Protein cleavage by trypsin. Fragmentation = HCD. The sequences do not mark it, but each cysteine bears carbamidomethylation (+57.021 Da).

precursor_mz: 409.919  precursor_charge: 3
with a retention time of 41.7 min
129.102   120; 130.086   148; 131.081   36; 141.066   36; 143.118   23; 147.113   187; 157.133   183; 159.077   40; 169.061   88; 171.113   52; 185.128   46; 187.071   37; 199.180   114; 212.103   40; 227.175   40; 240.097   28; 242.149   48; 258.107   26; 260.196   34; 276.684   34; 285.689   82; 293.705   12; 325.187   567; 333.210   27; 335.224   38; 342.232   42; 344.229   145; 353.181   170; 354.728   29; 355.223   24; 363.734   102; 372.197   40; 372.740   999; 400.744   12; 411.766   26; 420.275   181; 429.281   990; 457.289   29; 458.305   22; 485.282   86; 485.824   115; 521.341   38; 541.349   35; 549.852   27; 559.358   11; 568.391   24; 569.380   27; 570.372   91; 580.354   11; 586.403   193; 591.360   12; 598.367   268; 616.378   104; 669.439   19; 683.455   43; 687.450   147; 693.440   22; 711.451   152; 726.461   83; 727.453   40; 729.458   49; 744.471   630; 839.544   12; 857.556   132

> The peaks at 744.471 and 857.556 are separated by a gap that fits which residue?
The spacing of 113.085 matches leucine or isoleucine (L/I), whose residue mass is 113.084.

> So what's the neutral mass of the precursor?
1226.735 Da. Working: subtract the proton mass 1.00728 from the m/z, then multiply by 3.

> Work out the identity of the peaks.
129.102 -> y1-H2O; 130.086 -> y1-NH3; 143.118 -> int. LG-CO; 147.113 -> y1; 157.133 -> int. AI-CO; 159.077 -> a2; 169.061 -> b2-H2O; 171.113 -> int. LG; 185.128 -> int. AI; 187.071 -> b2; 199.180 -> int. IL-CO; 227.175 -> int. IL; 240.097 -> b3-H2O; 242.149 -> int. GAI; 258.107 -> b3; 260.196 -> y2; 293.705 -> y5^2; 335.224 -> y6-H2O^2; 344.229 -> y6^2; 353.181 -> b4-H2O; 363.734 -> y7-H2O^2; 372.197 -> int. GTGR; 372.740 -> y7^2; 420.275 -> y8-H2O^2; 429.281 -> y8^2; 485.824 -> y9^2; 521.341 -> y10^2; 549.852 -> y11^2; 569.380 -> y5-NH3; 586.403 -> y5; 669.439 -> y6-H2O; 687.450 -> y6; 726.461 -> y7-H2O; 744.471 -> y7; 839.544 -> y8-H2O; 857.556 -> y8

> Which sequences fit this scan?
EGAILGTGRLLK
Confidence: 99%

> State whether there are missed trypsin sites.
Number missed: 1, directly after R9.

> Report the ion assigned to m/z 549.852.
The identity of the m/z 549.852 peak is y11^2: the last 11 residues (GAILGTGRLLK), charge 2+.

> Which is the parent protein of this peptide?
Cell division cycle-associated protein 3 (CDCA3, Q99618), residues 233 to 244.

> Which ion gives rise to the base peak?
m/z 372.740 is y7^2: the last 7 residues (GTGRLLK), charge 2+.